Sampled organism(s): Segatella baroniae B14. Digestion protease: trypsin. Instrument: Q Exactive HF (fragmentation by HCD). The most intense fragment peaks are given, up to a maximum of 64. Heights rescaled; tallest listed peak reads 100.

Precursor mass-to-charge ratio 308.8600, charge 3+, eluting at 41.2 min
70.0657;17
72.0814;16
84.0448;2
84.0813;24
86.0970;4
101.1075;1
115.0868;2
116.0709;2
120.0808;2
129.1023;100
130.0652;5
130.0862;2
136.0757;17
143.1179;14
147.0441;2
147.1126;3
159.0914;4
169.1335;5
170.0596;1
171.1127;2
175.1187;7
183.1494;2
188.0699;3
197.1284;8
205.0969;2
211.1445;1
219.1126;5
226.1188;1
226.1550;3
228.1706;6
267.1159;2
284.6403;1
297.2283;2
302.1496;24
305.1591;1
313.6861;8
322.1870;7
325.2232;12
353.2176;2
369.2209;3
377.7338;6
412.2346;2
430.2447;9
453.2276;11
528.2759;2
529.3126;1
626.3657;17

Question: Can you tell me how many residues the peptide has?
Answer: The peptide is 8 residues long.

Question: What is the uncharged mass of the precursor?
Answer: 923.558 Da. Working: subtract the proton mass 1.00728 from the m/z, then multiply by 3.

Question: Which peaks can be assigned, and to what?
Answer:
m/z 205.0969: y1 +W
m/z 302.1496: y2 +P
m/z 430.2447: y3 +K
m/z 529.3126: y4 +V
m/z 626.3657: y5 +P
m/z 313.6861: y5^2
m/z 377.7338: y6^2 +K
m/z 171.1127: b2 +AV
m/z 412.2346: y3-H2O
m/z 369.2209: y6-NH3^2
m/z 143.1179: a2
m/z 325.2232: internal VKP
m/z 70.0657: imm P
m/z 72.0814: imm V
m/z 84.0813: imm K-NH3
m/z 101.1075: imm K
m/z 159.0914: imm W

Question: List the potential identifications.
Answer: AVKPVKPW
Assignment confidence: 99%
Other contenders: none close

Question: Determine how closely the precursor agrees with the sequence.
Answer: Calculation gives m/z 308.8604, hence an error of -1.2 ppm.

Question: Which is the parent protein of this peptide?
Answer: YngK protein (yngK, D8DY62), residues 242 to 249.